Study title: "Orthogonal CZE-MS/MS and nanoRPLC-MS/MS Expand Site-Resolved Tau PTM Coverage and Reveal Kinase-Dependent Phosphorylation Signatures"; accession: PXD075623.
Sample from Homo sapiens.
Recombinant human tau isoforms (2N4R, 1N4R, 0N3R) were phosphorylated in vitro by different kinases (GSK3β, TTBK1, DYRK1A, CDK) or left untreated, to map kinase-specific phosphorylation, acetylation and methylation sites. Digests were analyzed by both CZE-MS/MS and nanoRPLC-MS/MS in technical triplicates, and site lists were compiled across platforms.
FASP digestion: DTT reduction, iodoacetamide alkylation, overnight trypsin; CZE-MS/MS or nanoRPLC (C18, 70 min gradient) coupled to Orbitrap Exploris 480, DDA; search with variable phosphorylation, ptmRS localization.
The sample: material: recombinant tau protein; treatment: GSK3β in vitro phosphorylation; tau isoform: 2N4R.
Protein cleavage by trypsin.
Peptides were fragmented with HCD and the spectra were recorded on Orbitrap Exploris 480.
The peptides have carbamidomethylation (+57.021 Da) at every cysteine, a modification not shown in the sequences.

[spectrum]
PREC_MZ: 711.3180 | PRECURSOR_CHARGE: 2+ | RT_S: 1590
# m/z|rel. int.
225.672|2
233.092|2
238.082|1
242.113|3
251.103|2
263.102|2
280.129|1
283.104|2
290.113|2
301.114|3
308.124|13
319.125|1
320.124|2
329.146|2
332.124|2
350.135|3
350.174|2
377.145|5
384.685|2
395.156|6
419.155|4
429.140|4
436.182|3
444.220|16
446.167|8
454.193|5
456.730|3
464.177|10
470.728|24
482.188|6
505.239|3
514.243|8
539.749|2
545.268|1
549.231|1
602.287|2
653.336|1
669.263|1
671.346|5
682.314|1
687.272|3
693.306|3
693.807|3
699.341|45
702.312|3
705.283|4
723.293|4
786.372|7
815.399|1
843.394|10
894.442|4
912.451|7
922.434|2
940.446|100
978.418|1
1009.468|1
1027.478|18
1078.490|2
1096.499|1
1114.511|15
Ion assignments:
ion	m/z
YS-18 internal	233.092
SPG internal	242.113
YS internal	251.103
a(3)	280.129
b(3)-18	290.113
b(3)	308.124
SSPG internal	329.146
y(7)^2	350.174
b(4)-18	377.145
y(8)-18^2	384.685
b(4)	395.156
y(4)	444.220
a(5)	454.193
b(5)-18	464.177
y(10)^2	470.728
b(5)	482.188
y(11)-18^2	505.239
y(11)^2	514.243
y(5)	545.268
y(6)	602.287
y(7)-17	682.314
y(7)	699.341
precursor-18^2	702.312
b(8)-18	705.283
b(8)	723.293
y(8)	786.372
y(9)	843.394
y(10)-18	922.434
y(10)	940.446
b(11)	978.418
y(11)-18	1009.468
y(11)	1027.478
y(12)-18	1096.499
y(12)	1114.511
Top hit: SGYSSPGSPGTPGS[Formyl]R, probable, 85% / something else, unlikely, 15%
Modifications: formylation on S14
Chemical formula: C58H88N18O24
Explained intensity: 82%
Bond coverage: 9 of 14
Taxon: Homo sapiens
Measured neutral mass: 1420.621 Da